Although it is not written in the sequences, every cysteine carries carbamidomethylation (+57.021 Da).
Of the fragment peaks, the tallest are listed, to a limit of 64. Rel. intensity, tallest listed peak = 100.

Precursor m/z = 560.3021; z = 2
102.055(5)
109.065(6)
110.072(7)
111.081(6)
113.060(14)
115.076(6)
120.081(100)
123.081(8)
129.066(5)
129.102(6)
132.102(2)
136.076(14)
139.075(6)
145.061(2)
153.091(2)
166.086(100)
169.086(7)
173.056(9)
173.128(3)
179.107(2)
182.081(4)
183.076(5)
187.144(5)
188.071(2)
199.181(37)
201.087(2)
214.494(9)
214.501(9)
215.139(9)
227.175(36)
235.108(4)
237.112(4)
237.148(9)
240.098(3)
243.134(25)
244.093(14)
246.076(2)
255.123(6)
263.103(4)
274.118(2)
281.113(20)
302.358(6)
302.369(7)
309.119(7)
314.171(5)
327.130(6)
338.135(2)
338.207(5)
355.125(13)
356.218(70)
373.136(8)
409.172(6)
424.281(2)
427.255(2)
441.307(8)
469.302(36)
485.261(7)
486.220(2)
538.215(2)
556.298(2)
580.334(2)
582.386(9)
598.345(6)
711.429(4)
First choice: IIELIEAGDF
Posterior probability: 0.99
Chemical formula: C52H82N10O17
Theoretical neutral mass: 1118.5859 Da
Precursor mass error: +3.3 ppm
Bonds covered: 8 of 9
Peptide ends: one end was not made by the enzyme
Order not shown by the fragments: none
Peak annotations:
120.081  immonium F
166.086  y1
356.218  b3
199.181  a2
227.175  b2
469.302  b4
243.134  internal IE
281.113  y2
244.093  internal AGD
173.056  internal GD
582.386  b5
215.139  internal IE-CO
441.307  a4
373.136  internal EAGD
485.261  internal ELIE
409.172  y4
314.171  internal IEA
129.066  internal AG
102.055  immonium E
338.207  b3-H2O
183.076  internal EA-H2O
711.429  b6
263.103  y2-H2O
338.135  y3
201.087  internal EA
145.061  internal GD-CO
427.255  internal LIEA
538.215  y5

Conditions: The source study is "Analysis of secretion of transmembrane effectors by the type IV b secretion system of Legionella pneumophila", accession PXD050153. Organism: Legionella pneumophila. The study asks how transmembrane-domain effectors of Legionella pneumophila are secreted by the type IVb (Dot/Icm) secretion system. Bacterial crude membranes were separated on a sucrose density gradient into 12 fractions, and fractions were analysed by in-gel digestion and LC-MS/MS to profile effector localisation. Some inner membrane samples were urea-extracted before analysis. Protease: trypsin. Measured on Q Exactive (HCD).